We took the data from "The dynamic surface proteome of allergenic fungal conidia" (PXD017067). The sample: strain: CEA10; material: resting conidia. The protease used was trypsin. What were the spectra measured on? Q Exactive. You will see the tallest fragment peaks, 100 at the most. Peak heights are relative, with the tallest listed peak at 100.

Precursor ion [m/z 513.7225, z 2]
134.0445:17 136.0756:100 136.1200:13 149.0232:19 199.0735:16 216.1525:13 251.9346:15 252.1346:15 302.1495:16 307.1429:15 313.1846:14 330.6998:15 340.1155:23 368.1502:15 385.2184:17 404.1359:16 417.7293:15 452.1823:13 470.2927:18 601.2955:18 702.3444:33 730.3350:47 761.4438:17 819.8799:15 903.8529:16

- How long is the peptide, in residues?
  Peptide length = 8 residues.

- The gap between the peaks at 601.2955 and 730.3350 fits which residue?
  Between the peaks lies a gap of 129.0395, matching glutamate (E), for which the residue mass is 129.0426.

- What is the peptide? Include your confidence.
  - RLDESEYD 95%

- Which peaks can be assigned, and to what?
  134.0445: y1 | 385.2184: b3 | 601.2955: b5 | 730.3350: b6 | 702.3444: a6 | 136.0756: Y immonium

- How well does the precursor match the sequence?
  Theory gives m/z 513.7224; the error is then +0.3 ppm.